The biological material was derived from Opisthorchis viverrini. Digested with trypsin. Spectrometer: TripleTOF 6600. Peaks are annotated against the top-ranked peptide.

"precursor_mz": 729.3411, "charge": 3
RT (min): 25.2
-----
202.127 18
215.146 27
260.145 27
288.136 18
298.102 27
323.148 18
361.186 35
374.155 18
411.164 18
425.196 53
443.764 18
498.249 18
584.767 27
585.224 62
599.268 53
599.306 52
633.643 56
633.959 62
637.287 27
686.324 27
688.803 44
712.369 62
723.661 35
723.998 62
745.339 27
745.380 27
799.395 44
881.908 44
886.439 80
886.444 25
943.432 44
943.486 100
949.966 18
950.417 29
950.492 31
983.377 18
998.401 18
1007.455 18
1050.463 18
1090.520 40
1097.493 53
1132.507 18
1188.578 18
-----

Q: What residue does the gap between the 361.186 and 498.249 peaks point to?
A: For a gap of 137.063, the match is histidine (H), with residue mass 137.059.

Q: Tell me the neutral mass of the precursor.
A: The value is 2185.001 Da, the product of (m/z − 1.00728) and 3.

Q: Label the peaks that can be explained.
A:
361.186: y3 +GER
498.249: y4 +H
712.369: y6 +IT
799.395: y7 +S
886.439: y8 +S
1090.520: y10 +FG
949.966: y17^2
288.136: b2 +TW
425.196: b3 +H
585.224: b4 +C[+57.0215]
723.661: parent-NH3^3
723.998: parent-NH3^3 iso1

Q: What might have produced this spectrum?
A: TWHC[+57.0215]IIGNNFGSSITHGER (firm, 99%)

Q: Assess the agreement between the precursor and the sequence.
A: m/z calculated: 729.3447. Resulting error: -5.0 ppm.

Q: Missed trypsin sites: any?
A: Missed cleavages: none.

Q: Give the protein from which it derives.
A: Dynein light chain (X801_00841, A0A1S8X990), residues 53 to 71.